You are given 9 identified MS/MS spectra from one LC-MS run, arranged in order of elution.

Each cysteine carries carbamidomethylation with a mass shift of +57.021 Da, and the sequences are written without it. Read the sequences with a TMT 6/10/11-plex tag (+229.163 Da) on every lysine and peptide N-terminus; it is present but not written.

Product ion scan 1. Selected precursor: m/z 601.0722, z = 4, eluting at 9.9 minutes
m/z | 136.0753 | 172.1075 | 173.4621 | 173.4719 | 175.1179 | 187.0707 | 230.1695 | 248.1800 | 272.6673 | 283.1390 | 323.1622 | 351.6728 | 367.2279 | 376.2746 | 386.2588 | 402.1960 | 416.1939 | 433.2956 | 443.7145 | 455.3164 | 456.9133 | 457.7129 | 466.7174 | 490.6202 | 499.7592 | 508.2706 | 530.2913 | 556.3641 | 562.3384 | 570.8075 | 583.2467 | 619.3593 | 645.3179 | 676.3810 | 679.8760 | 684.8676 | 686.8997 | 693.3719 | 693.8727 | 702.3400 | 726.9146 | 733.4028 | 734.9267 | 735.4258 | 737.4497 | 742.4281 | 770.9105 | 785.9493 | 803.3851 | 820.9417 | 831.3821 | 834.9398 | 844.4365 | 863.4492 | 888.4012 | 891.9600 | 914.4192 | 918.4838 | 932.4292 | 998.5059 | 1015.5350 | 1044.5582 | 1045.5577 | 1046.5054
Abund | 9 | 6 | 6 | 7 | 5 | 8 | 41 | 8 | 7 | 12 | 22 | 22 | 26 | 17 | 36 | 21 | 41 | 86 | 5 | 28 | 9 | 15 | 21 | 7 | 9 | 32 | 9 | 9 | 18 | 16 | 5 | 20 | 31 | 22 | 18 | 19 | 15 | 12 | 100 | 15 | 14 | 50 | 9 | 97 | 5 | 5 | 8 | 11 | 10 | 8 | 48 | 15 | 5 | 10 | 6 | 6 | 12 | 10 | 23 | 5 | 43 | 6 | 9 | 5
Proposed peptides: {"HYDGETPKPGQGGGEGK": "almost certain"}
Error: -1.9 ppm
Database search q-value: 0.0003
Marked peaks:
- 376.2746: y1
- 433.2956: y2
- 562.3384: y3
- 619.3593: y4
- 676.3810: y5
- 733.4028: y6
- 918.4838: y8
- 1015.5350: y9
- 508.2706: y9²⁺
- 686.8997: y10²⁺
- 735.4258: y11²⁺
- 490.6202: y11³⁺
- 785.9493: y12²⁺
- 367.2279: b1
- 530.2913: b2
- 645.3179: b3
- 323.1622: b3²⁺
- 702.3400: b4
- 351.6728: b4²⁺
- 831.3821: b5
- 416.1939: b5²⁺
- 932.4292: b6
- 466.7174: b6²⁺
- 693.8727: b8²⁺
- 770.9105: b10²⁺
- 834.9398: b11²⁺
- 863.4492: b12²⁺
- 891.9600: b13²⁺
- 272.6673: y3-H2O²⁺
- 844.4365: y7-NH3
- 998.5059: y9-NH3
- 499.7592: y9-NH3²⁺
- 726.9146: y11-NH3²⁺
- 914.4192: b6-H2O
- 457.7129: b6-H2O²⁺
- 684.8676: b8-H2O²⁺
- 803.3851: a5
- 187.0707: int GE
- 283.1390: int PGQ
- 455.3164: int PK
- 556.3641: int TPK
- 737.4497: int PKPGQ
- 136.0753: imm(Y)
- 230.1695: cleaved tag

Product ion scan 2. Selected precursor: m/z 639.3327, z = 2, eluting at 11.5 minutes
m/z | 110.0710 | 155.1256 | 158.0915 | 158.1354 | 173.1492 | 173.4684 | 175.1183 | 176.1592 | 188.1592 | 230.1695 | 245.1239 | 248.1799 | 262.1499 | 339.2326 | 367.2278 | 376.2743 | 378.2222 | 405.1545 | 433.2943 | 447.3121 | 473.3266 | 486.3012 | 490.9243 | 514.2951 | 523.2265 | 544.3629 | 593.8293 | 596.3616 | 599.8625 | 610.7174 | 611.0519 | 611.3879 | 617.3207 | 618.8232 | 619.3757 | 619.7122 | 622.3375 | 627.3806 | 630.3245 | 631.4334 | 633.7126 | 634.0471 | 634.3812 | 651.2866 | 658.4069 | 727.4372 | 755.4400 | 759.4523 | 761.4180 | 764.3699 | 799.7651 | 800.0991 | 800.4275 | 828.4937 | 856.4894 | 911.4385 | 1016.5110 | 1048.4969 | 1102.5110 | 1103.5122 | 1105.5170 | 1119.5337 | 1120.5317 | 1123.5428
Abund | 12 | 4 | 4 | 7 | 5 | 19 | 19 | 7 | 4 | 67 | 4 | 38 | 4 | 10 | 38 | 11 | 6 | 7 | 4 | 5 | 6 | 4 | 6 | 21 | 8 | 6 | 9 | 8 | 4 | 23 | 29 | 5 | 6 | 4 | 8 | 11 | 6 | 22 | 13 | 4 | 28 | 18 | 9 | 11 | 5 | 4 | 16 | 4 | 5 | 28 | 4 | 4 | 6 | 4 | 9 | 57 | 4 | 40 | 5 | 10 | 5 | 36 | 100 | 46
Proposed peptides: {"HFLQTCSR": "almost certain"}
Error: -3.2 ppm
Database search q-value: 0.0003
Marked peaks:
- 175.1183: y1
- 262.1499: y2
- 523.2265: y4
- 651.2866: y5
- 764.3699: y6
- 911.4385: y7
- 367.2278: b1
- 514.2951: b2
- 627.3806: b3
- 755.4400: b4
- 378.2222: b4²⁺
- 856.4894: b5
- 1016.5110: b6
- 158.0915: y1-NH3
- 245.1239: y2-NH3
- 405.1545: y3-NH3
- 339.2326: a1
- 486.3012: a2
- 828.4937: a5
- 630.3245: parent-H2O²⁺
- 110.0710: imm(H)
- 230.1695: cleaved tag

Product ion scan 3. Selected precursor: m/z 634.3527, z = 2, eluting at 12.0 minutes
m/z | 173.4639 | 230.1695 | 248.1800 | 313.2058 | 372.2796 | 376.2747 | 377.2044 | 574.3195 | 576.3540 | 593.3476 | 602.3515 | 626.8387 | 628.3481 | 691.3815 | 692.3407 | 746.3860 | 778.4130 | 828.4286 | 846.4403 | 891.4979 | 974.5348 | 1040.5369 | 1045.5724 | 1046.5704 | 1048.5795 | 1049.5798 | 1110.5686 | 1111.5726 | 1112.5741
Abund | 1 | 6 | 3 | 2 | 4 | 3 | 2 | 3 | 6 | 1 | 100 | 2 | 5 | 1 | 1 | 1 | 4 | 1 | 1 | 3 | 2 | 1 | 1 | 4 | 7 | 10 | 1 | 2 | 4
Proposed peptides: {"M[Oxidation]ISDAEK": "highly likely"}
Error: +1.0 ppm
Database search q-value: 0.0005
Marked peaks:
- 376.2747: y1
- 576.3540: y3
- 691.3815: y4
- 778.4130: y5
- 891.4979: y6
- 377.2044: b1
- 692.3407: b4
- 628.3481: b4-CH4SO
- 828.4286: b6-CH4SO
- 602.3515: parent-CH4SO²⁺
- 230.1695: cleaved tag

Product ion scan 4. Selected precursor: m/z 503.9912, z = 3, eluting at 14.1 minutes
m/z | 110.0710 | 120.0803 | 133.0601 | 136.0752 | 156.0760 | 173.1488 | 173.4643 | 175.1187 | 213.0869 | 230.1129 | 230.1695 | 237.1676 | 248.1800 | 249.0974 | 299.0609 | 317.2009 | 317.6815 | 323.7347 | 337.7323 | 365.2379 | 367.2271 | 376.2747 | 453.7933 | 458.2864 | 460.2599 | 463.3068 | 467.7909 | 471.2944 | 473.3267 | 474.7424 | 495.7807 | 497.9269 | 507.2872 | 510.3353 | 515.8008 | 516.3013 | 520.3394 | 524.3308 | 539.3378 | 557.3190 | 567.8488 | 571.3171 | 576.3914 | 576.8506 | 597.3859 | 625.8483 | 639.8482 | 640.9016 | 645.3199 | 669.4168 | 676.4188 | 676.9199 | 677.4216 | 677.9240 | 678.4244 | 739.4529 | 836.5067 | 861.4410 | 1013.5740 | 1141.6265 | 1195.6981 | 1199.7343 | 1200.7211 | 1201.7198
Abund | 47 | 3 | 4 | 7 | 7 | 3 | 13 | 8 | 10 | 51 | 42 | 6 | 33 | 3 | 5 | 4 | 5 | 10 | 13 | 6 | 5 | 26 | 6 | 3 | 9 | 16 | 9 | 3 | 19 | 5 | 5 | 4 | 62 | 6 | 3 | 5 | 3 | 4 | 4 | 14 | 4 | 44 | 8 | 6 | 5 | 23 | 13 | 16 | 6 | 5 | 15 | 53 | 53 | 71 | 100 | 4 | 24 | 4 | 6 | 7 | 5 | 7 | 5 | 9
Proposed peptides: {"SKPYISK": "highly likely"}
Error: -1.1 ppm
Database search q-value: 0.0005
Marked peaks:
- 376.2747: y1
- 463.3068: y2
- 576.3914: y3
- 739.4529: y4
- 836.5067: y5
- 597.3859: y6²⁺
- 317.2009: b1
- 337.7323: b2²⁺
- 467.7909: b4²⁺
- 524.3308: b5²⁺
- 567.8488: b6²⁺
- 136.0752: imm(Y)
- 230.1695: cleaved tag

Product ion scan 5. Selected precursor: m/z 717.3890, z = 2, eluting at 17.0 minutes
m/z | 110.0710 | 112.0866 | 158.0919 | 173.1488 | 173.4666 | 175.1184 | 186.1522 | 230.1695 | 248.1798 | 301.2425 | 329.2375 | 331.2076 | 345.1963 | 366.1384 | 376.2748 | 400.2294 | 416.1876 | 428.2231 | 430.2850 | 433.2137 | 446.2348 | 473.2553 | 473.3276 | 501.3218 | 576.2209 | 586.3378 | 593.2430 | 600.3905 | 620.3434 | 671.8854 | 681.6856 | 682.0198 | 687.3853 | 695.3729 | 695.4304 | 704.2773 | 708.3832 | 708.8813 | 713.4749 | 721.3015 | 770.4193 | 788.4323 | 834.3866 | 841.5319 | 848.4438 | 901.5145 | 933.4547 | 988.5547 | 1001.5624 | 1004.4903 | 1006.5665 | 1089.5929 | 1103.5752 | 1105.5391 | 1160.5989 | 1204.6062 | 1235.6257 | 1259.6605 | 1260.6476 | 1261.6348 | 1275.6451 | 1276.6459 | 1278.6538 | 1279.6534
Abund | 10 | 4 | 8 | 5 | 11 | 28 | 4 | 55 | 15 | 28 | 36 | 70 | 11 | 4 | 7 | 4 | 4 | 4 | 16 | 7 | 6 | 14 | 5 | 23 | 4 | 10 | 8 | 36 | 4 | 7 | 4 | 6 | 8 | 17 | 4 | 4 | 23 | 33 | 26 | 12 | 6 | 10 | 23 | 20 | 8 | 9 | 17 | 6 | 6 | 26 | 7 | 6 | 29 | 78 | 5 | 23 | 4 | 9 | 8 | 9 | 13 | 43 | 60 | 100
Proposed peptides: {"VTAVLQCSGNR": "almost certain"}
Error: -1.7 ppm
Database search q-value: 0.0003
Marked peaks:
- 175.1184: y1
- 433.2137: y4
- 593.2430: y5
- 721.3015: y6
- 834.3866: y7
- 933.4547: y8
- 1004.4903: y9
- 1105.5391: y10
- 329.2375: b1
- 430.2850: b2
- 501.3218: b3
- 600.3905: b4
- 713.4749: b5
- 841.5319: b6
- 1001.5624: b7
- 1259.6605: b10
- 158.0919: y1-NH3
- 416.1876: y4-NH3
- 576.2209: y5-NH3
- 704.2773: y6-NH3
- 301.2425: a1
- 473.3276: a3
- 708.3832: parent-H2O²⁺
- 708.8813: parent-NH3²⁺
- 112.0866: imm(R-NH3)
- 230.1695: cleaved tag

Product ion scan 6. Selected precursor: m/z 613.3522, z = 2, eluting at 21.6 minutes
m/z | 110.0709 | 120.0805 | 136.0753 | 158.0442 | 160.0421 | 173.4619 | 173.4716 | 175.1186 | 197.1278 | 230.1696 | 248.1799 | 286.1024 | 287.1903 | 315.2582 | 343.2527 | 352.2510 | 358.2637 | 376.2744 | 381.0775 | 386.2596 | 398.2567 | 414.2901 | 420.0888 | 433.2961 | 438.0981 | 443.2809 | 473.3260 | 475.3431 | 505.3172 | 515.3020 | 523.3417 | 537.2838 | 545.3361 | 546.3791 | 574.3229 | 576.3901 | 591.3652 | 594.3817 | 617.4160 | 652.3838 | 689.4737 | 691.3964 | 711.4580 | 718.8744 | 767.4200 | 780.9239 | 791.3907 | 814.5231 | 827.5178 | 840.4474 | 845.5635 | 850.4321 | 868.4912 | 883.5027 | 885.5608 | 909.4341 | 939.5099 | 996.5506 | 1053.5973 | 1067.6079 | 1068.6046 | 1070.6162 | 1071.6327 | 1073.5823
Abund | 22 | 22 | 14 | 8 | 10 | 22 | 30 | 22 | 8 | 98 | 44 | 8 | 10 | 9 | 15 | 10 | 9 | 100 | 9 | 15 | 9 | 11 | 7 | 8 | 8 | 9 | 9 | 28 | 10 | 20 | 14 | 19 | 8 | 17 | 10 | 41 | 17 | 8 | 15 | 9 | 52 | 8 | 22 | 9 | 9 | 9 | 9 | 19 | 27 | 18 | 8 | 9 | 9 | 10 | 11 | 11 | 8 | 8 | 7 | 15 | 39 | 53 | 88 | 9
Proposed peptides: {"GVGMFEK": "almost certain"}
Error: -3.6 ppm
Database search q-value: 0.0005
Marked peaks:
- 376.2744: y1
- 505.3172: y2
- 652.3838: y3
- 840.4474: y5
- 939.5099: y6
- 287.1903: b1
- 386.2596: b2
- 443.2809: b3
- 574.3229: b4
- 850.4321: b6
- 358.2637: a2
- 120.0805: imm(F)
- 230.1696: cleaved tag

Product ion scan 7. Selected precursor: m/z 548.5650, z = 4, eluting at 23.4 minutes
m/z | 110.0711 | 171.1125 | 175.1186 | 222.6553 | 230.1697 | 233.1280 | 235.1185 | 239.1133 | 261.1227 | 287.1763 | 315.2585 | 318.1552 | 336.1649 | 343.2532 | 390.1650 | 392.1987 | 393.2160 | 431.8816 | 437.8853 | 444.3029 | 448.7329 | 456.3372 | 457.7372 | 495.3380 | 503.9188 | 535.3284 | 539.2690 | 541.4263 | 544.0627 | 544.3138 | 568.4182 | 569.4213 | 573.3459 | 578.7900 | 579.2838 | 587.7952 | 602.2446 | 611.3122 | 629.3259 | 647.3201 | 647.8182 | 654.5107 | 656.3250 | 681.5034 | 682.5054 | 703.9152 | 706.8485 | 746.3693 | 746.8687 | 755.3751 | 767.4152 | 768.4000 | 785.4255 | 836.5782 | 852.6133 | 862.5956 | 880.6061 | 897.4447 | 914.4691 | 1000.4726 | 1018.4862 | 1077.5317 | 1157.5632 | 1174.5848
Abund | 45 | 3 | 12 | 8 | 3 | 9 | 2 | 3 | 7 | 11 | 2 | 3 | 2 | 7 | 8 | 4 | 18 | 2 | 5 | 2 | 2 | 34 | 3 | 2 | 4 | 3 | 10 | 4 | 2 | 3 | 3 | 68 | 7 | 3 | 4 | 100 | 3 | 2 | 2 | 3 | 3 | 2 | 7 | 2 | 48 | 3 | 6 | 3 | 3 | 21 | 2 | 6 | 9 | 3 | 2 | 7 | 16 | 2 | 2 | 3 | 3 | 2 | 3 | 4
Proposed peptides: {"LLIIPTHPYEPDEIRR": "almost certain"}
Error: -2.5 ppm
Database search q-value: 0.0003
Marked peaks:
- 175.1186: y1
- 444.3029: y3
- 222.6553: y3²⁺
- 573.3459: y4
- 287.1763: y4²⁺
- 785.4255: y6
- 393.2160: y6²⁺
- 914.4691: y7
- 457.7372: y7²⁺
- 1077.5317: y8
- 539.2690: y8²⁺
- 1174.5848: y9
- 587.7952: y9²⁺
- 392.1987: y9³⁺
- 656.3250: y10²⁺
- 437.8853: y10³⁺
- 706.8485: y11²⁺
- 755.3751: y12²⁺
- 503.9188: y12³⁺
- 343.2532: b1
- 456.3372: b2
- 569.4213: b3
- 682.5054: b4
- 880.6061: b6
- 703.9152: b10²⁺
- 767.4152: y6-H2O
- 768.4000: y6-NH3
- 897.4447: y7-NH3
- 448.7329: y7-H2O²⁺
- 1157.5632: y9-NH3
- 578.7900: y9-H2O²⁺
- 579.2838: y9-NH3²⁺
- 647.3201: y10-H2O²⁺
- 746.3693: y12-H2O²⁺
- 746.8687: y12-NH3²⁺
- 862.5956: b6-H2O
- 315.2585: a1
- 541.4263: a3
- 654.5107: a4
- 852.6133: a6
- 544.0627: parent-H2O⁴⁺
- 544.3138: parent-NH3⁴⁺
- 233.1280: int PY-CO
- 235.1185: int HP
- 239.1133: int TH
- 261.1227: int PY
- 318.1552: int PTH-H2O
- 336.1649: int PTH
- 390.1650: int PYE
- 602.2446: int PYEPD
- 611.3122: int PDEIR
- 110.0711: imm(H)
- 230.1697: cleaved tag
- 647.8182: y10-H2O²⁺ iso1

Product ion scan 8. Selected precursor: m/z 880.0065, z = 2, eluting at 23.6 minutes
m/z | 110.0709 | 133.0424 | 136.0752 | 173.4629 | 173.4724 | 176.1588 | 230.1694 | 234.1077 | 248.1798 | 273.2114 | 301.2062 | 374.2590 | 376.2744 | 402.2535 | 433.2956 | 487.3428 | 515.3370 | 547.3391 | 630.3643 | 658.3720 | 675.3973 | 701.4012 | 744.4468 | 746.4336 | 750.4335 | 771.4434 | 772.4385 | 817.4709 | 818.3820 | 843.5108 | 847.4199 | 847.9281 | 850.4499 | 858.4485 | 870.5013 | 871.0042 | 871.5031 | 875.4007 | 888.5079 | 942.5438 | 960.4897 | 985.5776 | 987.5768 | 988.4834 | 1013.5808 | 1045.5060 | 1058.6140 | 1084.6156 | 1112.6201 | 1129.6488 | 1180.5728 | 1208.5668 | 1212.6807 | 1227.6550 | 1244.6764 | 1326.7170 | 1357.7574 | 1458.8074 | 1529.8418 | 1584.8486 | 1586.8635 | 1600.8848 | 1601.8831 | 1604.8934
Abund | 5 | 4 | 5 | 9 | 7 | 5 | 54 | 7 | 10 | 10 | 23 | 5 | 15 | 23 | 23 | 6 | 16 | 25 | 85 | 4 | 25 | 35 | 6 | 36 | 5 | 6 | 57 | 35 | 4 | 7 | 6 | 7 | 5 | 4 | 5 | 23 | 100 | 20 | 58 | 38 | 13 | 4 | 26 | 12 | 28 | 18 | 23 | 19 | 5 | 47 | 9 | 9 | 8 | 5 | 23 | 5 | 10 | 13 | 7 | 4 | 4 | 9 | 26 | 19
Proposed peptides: {"ATLDAAVAAAQNGK": "almost certain"}
Error: -3.2 ppm
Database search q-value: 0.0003
Marked peaks:
- 376.2744: y1
- 433.2956: y2
- 547.3391: y3
- 675.3973: y4
- 746.4336: y5
- 817.4709: y6
- 888.5079: y7
- 987.5768: y8
- 1058.6140: y9
- 1129.6488: y10
- 1244.6764: y11
- 1357.7574: y12
- 1458.8074: y13
- 301.2062: b1
- 402.2535: b2
- 515.3370: b3
- 630.3643: b4
- 701.4012: b5
- 772.4385: b6
- 871.5031: b7
- 942.5438: b8
- 1013.5808: b9
- 1084.6156: b10
- 1212.6807: b11
- 1326.7170: b12
- 658.3720: y4-NH3
- 1112.6201: y10-NH3
- 1227.6550: y11-NH3
- 273.2114: a1
- 374.2590: a2
- 487.3428: a3
- 744.4468: a6
- 843.5108: a7
- 871.0042: parent-H2O²⁺
- 230.1694: cleaved tag

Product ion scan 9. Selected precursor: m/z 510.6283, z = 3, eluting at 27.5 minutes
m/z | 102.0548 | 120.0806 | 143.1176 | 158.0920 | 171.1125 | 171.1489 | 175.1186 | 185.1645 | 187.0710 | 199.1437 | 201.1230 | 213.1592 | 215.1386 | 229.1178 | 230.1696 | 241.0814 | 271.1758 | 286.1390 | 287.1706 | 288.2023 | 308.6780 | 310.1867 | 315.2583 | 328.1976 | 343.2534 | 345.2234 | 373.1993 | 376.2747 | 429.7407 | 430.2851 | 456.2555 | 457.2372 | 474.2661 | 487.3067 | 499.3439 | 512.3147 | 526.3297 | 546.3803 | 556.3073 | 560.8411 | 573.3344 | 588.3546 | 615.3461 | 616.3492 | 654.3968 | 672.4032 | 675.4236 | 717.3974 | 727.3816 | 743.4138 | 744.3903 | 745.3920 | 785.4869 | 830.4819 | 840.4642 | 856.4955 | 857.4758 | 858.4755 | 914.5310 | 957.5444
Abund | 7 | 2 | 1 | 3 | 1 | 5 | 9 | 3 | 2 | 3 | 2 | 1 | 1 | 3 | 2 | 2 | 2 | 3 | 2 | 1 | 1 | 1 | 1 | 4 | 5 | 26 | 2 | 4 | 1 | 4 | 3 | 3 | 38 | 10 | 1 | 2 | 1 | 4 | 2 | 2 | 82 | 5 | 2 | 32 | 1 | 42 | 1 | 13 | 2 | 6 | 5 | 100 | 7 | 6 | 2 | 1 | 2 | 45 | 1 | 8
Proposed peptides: {"LSGEELVVEGLR": "almost certain"}
Error: -2.1 ppm
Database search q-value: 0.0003
Marked peaks:
- 175.1186: y1
- 288.2023: y2
- 345.2234: y3
- 474.2661: y4
- 573.3344: y5
- 287.1706: y5²⁺
- 672.4032: y6
- 785.4869: y7
- 914.5310: y8
- 343.2534: b1
- 430.2851: b2
- 487.3067: b3
- 616.3492: b4
- 745.3920: b5
- 858.4755: b6
- 957.5444: b7
- 158.0920: y1-NH3
- 271.1758: y2-NH3
- 328.1976: y3-NH3
- 456.2555: y4-H2O
- 457.2372: y4-NH3
- 556.3073: y5-NH3
- 654.3968: y6-H2O
- 727.3816: b5-H2O
- 840.4642: b6-H2O
- 315.2583: a1
- 588.3546: a4
- 717.3974: a5
- 830.4819: a6
- 143.1176: int GL-CO
- 171.1125: int GL
- 171.1489: int VV-CO
- 185.1645: int LV-CO
- 187.0710: int GE
- 199.1437: int VV
- 201.1230: int VE-CO
- 213.1592: int LV
- 229.1178: int VE
- 286.1390: int VEG
- 102.0548: imm(E)
- 230.1696: cleaved tag

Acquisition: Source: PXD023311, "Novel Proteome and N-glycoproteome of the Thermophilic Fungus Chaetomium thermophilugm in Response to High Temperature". Source species: Thermochaetoides thermophila. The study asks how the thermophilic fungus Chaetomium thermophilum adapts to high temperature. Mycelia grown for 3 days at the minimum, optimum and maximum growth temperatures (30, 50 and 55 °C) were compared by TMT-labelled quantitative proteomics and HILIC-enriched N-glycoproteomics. Sample conditions: strain: CGMCC 3.17990; material: mycelium; medium: CCM medium; time: 3 days growth; temperature: 30, 50 and 55 °C mixed in one TMT set; fraction: 11. The protein sample was treated with trypsin for digestion. Mass spectrometer: Q Exactive Plus. Fragmentation method: HCD.